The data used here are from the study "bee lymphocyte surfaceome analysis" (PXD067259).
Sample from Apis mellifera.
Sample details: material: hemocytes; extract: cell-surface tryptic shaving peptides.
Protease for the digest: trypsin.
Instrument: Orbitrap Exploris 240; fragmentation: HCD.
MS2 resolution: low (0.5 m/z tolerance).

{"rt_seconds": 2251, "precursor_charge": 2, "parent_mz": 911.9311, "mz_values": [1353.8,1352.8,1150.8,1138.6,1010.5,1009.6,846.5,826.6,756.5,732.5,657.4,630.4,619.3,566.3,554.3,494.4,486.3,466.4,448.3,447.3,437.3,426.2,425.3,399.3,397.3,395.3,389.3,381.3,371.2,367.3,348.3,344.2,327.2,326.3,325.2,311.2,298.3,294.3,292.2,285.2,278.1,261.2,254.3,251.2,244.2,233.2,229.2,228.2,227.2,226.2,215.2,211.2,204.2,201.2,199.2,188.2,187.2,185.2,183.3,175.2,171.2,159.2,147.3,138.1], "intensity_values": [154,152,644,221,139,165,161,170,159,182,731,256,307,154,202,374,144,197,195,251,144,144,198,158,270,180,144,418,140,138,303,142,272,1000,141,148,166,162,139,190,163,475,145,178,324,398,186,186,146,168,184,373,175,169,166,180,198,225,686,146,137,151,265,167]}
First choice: MEPLDVEYNLGDVSNK (confidence 0.99)
Calculated monoisotopic mass: 1821.8455 Da | Precursor error: +1.2 ppm | Bond coverage: 10 of 15 | Precursor neutral mass: 1821.848 Da | Order taken from the database: M1-L4, D5-V6, G11-D12
Peak assignments:
| m/z | ion |
|---|---|
| 147.3 | y1 |
| 233.2 | a2 |
| 244.2 | y2-NH3 |
| 261.2 | y2 |
| 348.3 | y3 |
| 447.3 | y4 |
| 619.3 | y6 |
| 657.4 | a6 |
| 732.5 | y7 |
| 846.5 | y8 |
| 1009.6 | y9 |
| 1138.6 | y10 |
| 1352.8 | y12 |
| 1353.8 | y12 iso1 |